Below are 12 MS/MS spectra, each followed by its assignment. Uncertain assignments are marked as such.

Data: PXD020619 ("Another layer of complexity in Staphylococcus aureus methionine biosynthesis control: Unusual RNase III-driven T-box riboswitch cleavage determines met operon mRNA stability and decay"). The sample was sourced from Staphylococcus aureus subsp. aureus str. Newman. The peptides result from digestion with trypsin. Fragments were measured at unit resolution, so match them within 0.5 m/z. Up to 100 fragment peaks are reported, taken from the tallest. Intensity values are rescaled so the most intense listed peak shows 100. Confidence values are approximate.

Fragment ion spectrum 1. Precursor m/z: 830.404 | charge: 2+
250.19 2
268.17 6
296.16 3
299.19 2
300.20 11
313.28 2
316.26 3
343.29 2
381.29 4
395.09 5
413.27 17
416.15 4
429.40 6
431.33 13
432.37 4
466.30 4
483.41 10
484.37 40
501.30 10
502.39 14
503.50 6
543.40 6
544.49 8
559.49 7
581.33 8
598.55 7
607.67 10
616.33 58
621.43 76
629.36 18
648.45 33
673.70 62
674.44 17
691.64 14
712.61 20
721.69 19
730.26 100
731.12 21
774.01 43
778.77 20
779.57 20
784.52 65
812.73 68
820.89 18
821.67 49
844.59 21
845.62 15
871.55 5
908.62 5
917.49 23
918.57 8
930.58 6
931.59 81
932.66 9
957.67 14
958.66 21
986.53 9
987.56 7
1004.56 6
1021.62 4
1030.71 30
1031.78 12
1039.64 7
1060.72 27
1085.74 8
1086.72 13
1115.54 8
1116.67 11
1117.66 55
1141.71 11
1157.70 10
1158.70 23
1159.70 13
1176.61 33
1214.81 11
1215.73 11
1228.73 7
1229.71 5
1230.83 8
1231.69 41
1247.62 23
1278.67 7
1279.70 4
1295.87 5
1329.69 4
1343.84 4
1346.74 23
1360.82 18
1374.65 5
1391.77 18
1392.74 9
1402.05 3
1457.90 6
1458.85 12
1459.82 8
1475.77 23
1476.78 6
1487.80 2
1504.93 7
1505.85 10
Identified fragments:
ion	m/z
b3-H2O	296.16
y2	300.20
y3	413.27
b4	429.40
y4	484.37
b5	543.40
y9++	559.49
y10++	616.33
y5	621.43
y12++	730.26
y13++	774.01
y6	784.52
precursor-H2O++	821.67
y7	931.59
y7 13C	932.66
b9-H2O	1021.62
b9	1039.64
y8	1060.72
y9	1117.66
b10-H2O	1158.70
b10-H2O 13C	1159.70
b10	1176.61
y10	1231.69
b11	1247.62
y11-NH3	1329.69
b12-NH3	1343.84
y11	1346.74
b12	1360.82
b13-H2O	1457.90
b13-NH3	1458.85
b13	1475.77
b13 13C	1476.78
Candidates:
1. LSIDNGEFYHAIDR(+10), confident
PTMs: a heavy SILAC label on R14 | Molecular formula: C67[13C]6H108N16[15N]4O24 | Backbone bonds with an ion: 13 of 13 | Precursor neutral mass: 1658.793 Da

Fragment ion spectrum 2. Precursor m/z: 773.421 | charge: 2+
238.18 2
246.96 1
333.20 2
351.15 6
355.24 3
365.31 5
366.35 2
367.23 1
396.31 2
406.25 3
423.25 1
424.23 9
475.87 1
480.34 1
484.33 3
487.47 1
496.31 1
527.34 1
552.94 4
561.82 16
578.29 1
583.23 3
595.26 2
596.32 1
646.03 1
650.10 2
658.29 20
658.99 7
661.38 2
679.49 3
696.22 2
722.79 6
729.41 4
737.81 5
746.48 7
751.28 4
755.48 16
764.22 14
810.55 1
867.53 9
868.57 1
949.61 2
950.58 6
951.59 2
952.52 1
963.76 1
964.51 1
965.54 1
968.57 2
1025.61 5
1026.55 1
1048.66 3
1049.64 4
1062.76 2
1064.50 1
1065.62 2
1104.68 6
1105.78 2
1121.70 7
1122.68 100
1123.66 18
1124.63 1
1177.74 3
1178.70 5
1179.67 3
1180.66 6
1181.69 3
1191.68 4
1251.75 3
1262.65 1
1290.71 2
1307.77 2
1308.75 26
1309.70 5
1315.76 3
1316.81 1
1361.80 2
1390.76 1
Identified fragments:
ion	m/z
y3	355.24
a4	396.31
b4-H2O	406.25
b4	424.23
y4	484.33
y11++	561.82
precursor-H2O++	764.22
y8	867.53
y8 13C	868.57
y9-H2O	950.58
y10	1025.61
y10 13C	1026.55
y11-H2O	1104.68
y11-H2O 13C	1105.78
y11	1122.68
y11 13C	1123.66
b12	1191.68
y12	1251.75
b13	1262.65
y13	1308.75
y13 13C	1309.70
b14	1361.80
Candidates:
1. TK(+8)GEPGTGNIVEAVR(+10), confident
PTMs: a heavy SILAC label on K2 and a heavy SILAC label on R15 | Molecular formula: C52[13C]12H110N14[15N]6O23 | Backbone bonds with an ion: 9 of 14 | Protein's organism: Staphylococcus aureus | Precursor neutral mass: 1544.827 Da

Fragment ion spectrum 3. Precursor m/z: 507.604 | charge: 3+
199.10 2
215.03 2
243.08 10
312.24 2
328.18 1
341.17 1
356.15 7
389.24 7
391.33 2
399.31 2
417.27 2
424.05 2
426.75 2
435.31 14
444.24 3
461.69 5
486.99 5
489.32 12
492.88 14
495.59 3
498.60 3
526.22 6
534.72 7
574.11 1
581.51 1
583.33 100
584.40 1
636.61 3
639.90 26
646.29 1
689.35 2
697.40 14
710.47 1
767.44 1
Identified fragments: none made
Candidates: no peptide assigned
Precursor neutral mass: 1519.790 Da

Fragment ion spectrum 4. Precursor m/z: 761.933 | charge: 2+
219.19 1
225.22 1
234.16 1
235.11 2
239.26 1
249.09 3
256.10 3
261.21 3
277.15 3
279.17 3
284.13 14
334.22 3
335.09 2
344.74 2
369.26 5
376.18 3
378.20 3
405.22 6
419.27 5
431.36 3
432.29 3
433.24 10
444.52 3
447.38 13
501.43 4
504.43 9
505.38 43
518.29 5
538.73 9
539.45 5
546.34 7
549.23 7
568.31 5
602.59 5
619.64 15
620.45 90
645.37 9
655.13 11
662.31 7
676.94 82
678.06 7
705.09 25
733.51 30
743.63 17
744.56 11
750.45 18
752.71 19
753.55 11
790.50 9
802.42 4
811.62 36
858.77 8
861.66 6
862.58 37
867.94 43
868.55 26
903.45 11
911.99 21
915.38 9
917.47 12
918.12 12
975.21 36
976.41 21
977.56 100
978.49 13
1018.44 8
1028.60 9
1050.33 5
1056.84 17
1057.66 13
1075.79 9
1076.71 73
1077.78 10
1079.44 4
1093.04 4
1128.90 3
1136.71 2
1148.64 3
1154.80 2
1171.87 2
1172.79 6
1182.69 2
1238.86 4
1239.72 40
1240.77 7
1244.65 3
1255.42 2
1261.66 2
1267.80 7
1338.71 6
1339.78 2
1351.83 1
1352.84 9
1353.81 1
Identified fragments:
ion	m/z
b3	284.13
y3	369.26
a4	419.27
b4	447.38
y4	505.38
a5	518.29
b5	546.34
y5	620.45
y11++	676.94
y6	733.51
b7	790.50
y7	862.58
b8	903.45
y8	977.56
y8 13C	978.49
b9	1018.44
y9	1076.71
y9 13C	1077.78
b10-H2O	1136.71
b10	1154.80
y10	1239.72
y10 13C	1240.77
b11	1267.80
b12	1338.71
b12 13C	1339.78
y11	1352.84
y11 13C	1353.81
Candidates:
1. GIIYVDEIDK(+8)IAR(+10), confident
PTMs: a heavy SILAC label on K10 and a heavy SILAC label on R13 | Molecular formula: C56[13C]12H113N11[15N]6O21 | Backbone bonds with an ion: 11 of 12 | Protein's organism: Staphylococcus aureus | Precursor neutral mass: 1521.851 Da

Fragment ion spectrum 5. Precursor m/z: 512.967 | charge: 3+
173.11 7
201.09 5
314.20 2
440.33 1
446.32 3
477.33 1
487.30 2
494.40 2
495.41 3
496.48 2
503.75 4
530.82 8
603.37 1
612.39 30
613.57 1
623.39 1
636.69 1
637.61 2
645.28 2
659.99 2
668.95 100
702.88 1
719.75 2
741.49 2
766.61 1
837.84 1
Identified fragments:
ion	m/z
a2	173.11
b2	201.09
b3	314.20
y12+++	446.32
y9++	487.30
y10++	530.82
y11++	612.39
y12-H2O++	659.99
y12++	668.95
Candidates:
1. SLLYSGIILHDIGK(+8), fairly confident
PTMs: a heavy SILAC label on K14 | Molecular formula: C65[13C]6H117N15[15N]2O20 | Backbone bonds with an ion: 4 of 13 | Protein's organism: Staphylococcus aureus | Precursor neutral mass: 1535.879 Da

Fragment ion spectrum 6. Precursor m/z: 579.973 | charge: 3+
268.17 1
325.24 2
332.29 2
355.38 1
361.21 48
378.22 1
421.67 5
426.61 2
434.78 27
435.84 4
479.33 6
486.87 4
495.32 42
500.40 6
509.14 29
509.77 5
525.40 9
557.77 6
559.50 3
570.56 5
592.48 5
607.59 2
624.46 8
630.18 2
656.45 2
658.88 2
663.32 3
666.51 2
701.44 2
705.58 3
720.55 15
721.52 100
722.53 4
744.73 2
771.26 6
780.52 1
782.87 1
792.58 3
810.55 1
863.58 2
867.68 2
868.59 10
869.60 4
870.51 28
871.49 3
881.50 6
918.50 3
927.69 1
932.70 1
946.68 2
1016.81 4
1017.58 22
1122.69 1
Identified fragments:
ion	m/z
y7++	361.21
y8++	434.78
b9-H2O++	500.40
b9++ or b5	509.14
y5	525.40
b10++	557.77
y6	624.46
b6	656.45
y13++	701.44
y7	721.52
y7 13C	722.53
b7	771.26
b15++	792.58
y8	868.59
y8 13C	869.60
b8	870.51
b8 13C	871.49
b9	1017.58
Candidates:
1. AK(+8)EDGFDVFPVAEAVK(+8), confident
PTMs: a heavy SILAC label on K2 and a heavy SILAC label on K16 | Molecular formula: C67[13C]12H120N14[15N]4O25 | Backbone bonds with an ion: 8 of 15 | Protein's organism: Staphylococcus aureus | Precursor neutral mass: 1736.897 Da

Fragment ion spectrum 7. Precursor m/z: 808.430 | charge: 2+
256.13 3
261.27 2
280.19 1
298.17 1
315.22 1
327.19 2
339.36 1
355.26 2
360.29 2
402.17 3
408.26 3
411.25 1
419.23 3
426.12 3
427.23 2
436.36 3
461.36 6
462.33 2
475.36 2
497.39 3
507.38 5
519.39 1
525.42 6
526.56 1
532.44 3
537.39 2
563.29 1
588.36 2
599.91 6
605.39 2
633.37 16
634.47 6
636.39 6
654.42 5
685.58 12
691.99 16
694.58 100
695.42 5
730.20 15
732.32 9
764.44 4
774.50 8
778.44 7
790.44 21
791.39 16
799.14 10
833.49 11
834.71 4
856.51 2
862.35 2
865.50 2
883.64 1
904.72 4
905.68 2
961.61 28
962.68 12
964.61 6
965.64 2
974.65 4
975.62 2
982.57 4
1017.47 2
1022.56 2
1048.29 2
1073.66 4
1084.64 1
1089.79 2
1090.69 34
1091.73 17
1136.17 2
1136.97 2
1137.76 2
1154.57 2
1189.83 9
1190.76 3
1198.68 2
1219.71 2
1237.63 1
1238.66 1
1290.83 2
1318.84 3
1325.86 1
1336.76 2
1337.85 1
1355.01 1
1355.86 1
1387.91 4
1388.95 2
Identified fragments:
ion	m/z
y2	261.27
y3	360.29
b5-H2O	408.26
y4	461.36
y4 13C	462.33
a6	497.39
b6-H2O	507.38
b6	525.42
b6 13C	526.56
y5	532.44
y6	633.37
y6 13C	634.47
b7-H2O	636.39
b7	654.42
y14-H2O++	685.58
y14++	694.58
y15++	730.20
y7	732.32
b9-H2O	764.44
precursor-H2O++	799.14
y8	833.49
y9	904.72
y9 13C	905.68
y10	961.61
y10 13C	962.68
b11-H2O	964.61
b11-H2O 13C	965.64
b11	982.57
y11-NH3	1073.66
y11	1090.69
y11 13C	1091.73
b13	1154.57
y12	1189.83
y12 13C	1190.76
b15-H2O	1336.76
b15-H2O 13C	1337.85
y14	1387.91
y14 13C	1388.95
Candidates:
1. VGAPTVEGATVTATVNK picked at isotope +1, fairly confident
PTMs: none | Molecular formula: C69H119N19O25 | Backbone bonds with an ion: 13 of 16 | Protein's organism: Staphylococcus aureus | Precursor neutral mass: 1614.845 Da (M+1 peak)

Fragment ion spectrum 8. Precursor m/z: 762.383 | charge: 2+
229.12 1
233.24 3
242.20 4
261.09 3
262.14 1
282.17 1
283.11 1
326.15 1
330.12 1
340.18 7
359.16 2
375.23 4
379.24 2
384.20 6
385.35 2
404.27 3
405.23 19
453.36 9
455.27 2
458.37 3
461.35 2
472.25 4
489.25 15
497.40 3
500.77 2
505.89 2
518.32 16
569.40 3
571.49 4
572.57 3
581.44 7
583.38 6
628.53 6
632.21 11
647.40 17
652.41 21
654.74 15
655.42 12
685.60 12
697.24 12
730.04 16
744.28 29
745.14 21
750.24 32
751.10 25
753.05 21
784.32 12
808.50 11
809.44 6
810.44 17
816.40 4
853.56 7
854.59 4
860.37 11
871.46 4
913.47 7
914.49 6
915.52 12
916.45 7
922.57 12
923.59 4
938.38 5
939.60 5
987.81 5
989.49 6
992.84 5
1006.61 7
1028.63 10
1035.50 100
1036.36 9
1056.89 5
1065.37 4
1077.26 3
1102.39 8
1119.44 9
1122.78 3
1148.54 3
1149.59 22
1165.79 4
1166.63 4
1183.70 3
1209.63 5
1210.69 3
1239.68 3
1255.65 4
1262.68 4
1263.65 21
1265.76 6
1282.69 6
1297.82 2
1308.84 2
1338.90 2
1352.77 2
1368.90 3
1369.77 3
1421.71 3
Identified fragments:
ion	m/z
a2	233.24
y2	242.20
b2	261.09
b3	375.23
y3	405.23
b4-NH3	472.25
b4	489.25
y4	518.32
b5-NH3	569.40
y10++	632.21
y5	647.40
y6	810.44
b7-NH3	860.37
b8-NH3	989.49
b8	1006.61
y8	1035.50
y8 13C	1036.36
b9	1119.44
y9	1149.59
y10	1263.65
b10	1282.69
Candidates:
1. LFNNPQYEIYSK(+8), confident
PTMs: a heavy SILAC label on K12 | Molecular formula: C65[13C]6H102N14[15N]2O21 | Backbone bonds with an ion: 8 of 11 | Protein's organism: Staphylococcus aureus | Precursor neutral mass: 1522.751 Da

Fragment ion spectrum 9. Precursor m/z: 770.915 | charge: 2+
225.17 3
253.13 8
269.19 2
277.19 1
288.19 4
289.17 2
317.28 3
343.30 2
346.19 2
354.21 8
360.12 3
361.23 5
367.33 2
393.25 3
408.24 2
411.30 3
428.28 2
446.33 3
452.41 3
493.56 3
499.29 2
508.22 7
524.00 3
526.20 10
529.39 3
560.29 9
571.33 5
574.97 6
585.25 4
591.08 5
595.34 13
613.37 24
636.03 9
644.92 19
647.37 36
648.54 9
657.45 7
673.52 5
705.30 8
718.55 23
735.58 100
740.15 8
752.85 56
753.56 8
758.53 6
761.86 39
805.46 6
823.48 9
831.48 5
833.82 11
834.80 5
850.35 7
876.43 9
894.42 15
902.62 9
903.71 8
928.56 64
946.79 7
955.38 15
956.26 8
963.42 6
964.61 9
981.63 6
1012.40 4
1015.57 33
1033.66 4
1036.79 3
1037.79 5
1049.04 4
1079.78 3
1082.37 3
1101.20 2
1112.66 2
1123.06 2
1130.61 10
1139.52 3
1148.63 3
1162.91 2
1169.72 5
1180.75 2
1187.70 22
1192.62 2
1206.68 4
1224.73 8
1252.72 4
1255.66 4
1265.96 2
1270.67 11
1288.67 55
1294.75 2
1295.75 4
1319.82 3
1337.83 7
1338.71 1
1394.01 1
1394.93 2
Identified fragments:
ion	m/z
a2	225.17
b2	253.13
y3	317.28
b3	354.21
b4-H2O	393.25
b4	411.30
y4-H2O	428.28
y4	446.33
b5	526.20
y5	560.29
b6-H2O	595.34
b6	613.37
y13-H2O++	636.03
y13++	644.92
y6	647.37
y6 13C	648.54
y7	718.55
precursor-H2O++	761.86
b8-H2O	805.46
b8	823.48
y8	831.48
b9-H2O	876.43
b9	894.42
y9	928.56
b10	981.63
y10	1015.57
y11-H2O	1112.66
y11	1130.61
y12	1187.70
b12-H2O	1206.68
b12	1224.73
y13-H2O	1270.67
y13	1288.67
b13	1337.83
b13 13C	1338.71
Candidates:
1. (+26)-LLTGDSPLASNELGK, fairly confident
PTMs: an acetaldehyde adduct on the N-terminus | Backbone bonds with an ion: 12 of 14 | Protein's organism: Staphylococcus aureus | Precursor neutral mass: 1539.815 Da

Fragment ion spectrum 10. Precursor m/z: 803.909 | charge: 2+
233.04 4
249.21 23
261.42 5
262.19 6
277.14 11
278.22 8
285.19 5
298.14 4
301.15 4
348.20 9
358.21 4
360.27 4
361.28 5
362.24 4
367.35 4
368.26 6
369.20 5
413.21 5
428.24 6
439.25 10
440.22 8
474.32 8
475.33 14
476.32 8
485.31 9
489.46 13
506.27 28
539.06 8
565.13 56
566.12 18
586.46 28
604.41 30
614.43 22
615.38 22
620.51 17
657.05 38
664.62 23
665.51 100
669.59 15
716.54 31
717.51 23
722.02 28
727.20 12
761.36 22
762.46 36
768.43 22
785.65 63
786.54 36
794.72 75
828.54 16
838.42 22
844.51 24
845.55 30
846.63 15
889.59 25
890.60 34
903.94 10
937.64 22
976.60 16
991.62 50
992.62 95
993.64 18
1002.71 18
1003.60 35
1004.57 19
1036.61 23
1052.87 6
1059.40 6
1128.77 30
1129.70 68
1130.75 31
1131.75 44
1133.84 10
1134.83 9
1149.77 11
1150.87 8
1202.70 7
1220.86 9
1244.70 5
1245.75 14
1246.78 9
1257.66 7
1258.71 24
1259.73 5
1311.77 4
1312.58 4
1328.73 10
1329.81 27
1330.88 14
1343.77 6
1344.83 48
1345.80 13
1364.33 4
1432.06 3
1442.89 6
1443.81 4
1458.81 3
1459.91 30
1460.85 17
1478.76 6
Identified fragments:
ion	m/z
a2	249.21
y2	262.19
b3	348.20
y3	361.28
a5 or y5-H2O	586.46
y5	604.41
b5	614.43
y11++	665.51
y6	717.51
precursor-H2O++	794.72
y7-NH3	828.54
y7	845.55
y7 13C	846.63
b7	889.59
y8	992.62
y8 13C	993.64
b8	1002.71
y9	1129.70
b10	1245.75
b10 13C	1246.78
y10	1258.71
y10 13C	1259.73
y11-H2O	1311.77
y11-H2O 13C	1312.58
y11	1329.81
y11 13C	1330.88
b11	1344.83
b11 13C	1345.80
b12	1459.91
b12 13C	1460.85
Candidates:
1. YLAEHFQLQN(deam)VDK picked at isotope +1, leaning
2. YLAEHFQLQ(deam)NVDK picked at isotope +1, doubtful
Protein's organism: Staphylococcus aureus | Precursor neutral mass: 1605.803 Da (M+1 peak)

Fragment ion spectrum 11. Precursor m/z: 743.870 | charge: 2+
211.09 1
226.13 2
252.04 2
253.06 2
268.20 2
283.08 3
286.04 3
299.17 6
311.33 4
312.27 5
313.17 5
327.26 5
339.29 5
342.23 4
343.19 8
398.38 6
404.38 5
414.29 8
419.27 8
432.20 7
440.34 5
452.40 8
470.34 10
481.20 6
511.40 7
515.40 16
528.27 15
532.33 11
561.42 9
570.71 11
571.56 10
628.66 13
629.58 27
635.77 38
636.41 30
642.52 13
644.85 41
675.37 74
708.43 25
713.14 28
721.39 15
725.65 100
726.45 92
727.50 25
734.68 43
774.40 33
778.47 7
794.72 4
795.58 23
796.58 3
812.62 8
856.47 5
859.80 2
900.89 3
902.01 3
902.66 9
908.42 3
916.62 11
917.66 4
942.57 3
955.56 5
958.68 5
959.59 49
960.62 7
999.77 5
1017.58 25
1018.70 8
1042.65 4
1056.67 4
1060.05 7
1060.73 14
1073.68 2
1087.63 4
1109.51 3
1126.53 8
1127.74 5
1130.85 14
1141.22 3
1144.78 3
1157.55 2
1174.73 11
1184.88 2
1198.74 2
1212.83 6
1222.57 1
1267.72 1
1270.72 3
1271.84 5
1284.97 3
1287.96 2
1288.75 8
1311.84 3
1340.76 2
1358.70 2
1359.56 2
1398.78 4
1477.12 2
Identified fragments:
ion	m/z
y2-H2O	268.20
b3	313.17
y3	343.19
y4	414.29
b5-NH3	511.40
y5	515.40
b5	528.27
y12++	644.85
y6	675.37
precursor-H2O++	734.68
y7	774.40
b8-NH3	795.58
b8-NH3 13C	796.58
b8	812.62
y8	902.66
y9-NH3	942.57
b9-NH3	955.56
y9	959.59
y9 13C	960.62
y10-H2O	1042.65
b10-NH3	1056.67
y10	1060.73
b10	1073.68
b11-H2O	1126.53
b11	1144.78
y11-NH3	1157.55
y11	1174.73
y12-H2O	1270.72
y12	1288.75
Candidates:
1. VVNNTGQVC(cam)TAGTR(+10), confident
PTMs: carbamidomethylation on C9 and a heavy SILAC label on R14 | Molecular formula: C52[13C]6H101N17[15N]4O22S | Backbone bonds with an ion: 10 of 13 | Protein's organism: Staphylococcus aureus | Precursor neutral mass: 1485.725 Da

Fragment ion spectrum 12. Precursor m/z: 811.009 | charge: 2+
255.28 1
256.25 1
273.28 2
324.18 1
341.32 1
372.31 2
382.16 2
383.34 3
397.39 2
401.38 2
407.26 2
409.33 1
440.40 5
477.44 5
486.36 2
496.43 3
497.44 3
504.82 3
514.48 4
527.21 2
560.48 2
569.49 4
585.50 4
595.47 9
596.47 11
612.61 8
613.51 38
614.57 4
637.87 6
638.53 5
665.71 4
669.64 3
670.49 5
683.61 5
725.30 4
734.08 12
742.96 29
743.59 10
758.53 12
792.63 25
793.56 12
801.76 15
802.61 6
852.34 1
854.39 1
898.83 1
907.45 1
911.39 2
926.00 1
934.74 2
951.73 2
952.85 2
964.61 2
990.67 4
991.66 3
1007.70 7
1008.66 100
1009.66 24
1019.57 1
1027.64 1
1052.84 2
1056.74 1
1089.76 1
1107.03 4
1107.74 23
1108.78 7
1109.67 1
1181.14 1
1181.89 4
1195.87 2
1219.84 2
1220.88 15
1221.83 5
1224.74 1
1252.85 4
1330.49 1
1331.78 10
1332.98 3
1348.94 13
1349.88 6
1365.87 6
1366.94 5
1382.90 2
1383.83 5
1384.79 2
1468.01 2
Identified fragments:
ion	m/z
b2	273.28
b3-H2O	383.34
b3	401.38
y4	440.40
b4-H2O	496.43
b4-NH3	497.44
y9++	504.82
b4	514.48
y5	569.49
a5	585.50
b5-H2O	595.47
b5-NH3	596.47
b5	613.51
b5 13C	614.57
y6	670.49
b13++ or y13-H2O++	734.08
y13++	742.96
b8	951.73
y9-H2O	990.67
y9	1008.66
y9 13C	1009.66
y10	1107.74
y10 13C	1108.78
b10	1181.89
y11	1220.88
y11 13C	1221.83
b11	1252.85
y12-NH3	1331.78
y12 or b12-NH3	1348.94
b12	1365.87
b12 13C	1366.94
Candidates:
1. K(+8)K(+8)QIVPQITEALTK(+8), confident
PTMs: a heavy SILAC label on K1, a heavy SILAC label on K2 and a heavy SILAC label on K14 | Molecular formula: C54[13C]18H129N13[15N]6O21 | Backbone bonds with an ion: 10 of 13 | Protein's organism: Staphylococcus aureus | Precursor neutral mass: 1620.003 Da